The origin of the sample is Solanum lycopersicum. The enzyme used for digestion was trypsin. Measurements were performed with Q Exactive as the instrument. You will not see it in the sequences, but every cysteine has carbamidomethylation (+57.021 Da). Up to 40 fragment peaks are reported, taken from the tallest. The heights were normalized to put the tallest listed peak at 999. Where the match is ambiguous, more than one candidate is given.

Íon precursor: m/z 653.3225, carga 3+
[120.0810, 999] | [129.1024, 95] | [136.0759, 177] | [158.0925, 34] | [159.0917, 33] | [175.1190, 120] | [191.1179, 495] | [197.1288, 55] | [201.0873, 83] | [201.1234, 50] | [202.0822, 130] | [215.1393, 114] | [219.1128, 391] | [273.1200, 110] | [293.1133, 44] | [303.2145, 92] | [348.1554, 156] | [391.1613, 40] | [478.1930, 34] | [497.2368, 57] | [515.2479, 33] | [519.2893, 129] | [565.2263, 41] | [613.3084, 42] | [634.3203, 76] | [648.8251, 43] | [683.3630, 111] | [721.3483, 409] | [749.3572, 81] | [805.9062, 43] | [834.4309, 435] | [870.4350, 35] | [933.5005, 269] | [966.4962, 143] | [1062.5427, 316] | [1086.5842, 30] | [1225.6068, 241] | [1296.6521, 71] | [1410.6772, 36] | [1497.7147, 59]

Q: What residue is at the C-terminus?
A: It is arginine (R).

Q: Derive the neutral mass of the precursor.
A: Mass (neutral) 1956.946 Da, computed as (m/z − 1.00728) × 3.

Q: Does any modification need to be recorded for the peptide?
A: None to report.

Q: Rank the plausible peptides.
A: FAEISNAYEVISDSEKR
Estimated probability: 99%

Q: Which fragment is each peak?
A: 120.0810 is Imm-F | 191.1179 is a2 | 834.4309 is y7 | 721.3483 is y6 | 219.1128 is b2 | 1062.5427 is y9 | 933.5005 is y8 | 1225.6068 is y10 | 136.0759 is Imm-Y | 348.1554 is b3 | 202.0822 is internal-SN | 519.2893 is y4 | 175.1190 is y1 | 273.1200 is internal-SNA | 303.2145 is y2 | 201.0873 is internal-AE | 749.3572 is y13 2+ | 634.3203 is y5 | 1296.6521 is y11 | 1497.7147 is y13 | 201.1234 is internal-IS | 293.1133 is internal-YE | 805.9062 is y14 2+ | 648.8251 is y11 2+ | 613.3084 is y10 2+ | 1410.6772 is y12 | 478.1930 is internal-NAYE | 158.0925 is y1-NH3

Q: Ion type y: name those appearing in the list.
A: y1, y2, y4, y5, y6, y7, y8, y9, y10, y11, y12, y13 and y14.

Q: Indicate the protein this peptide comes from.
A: DnaJ protein ERDJ3B (LOC101246562, A0A3Q7F107), residues 69 to 85.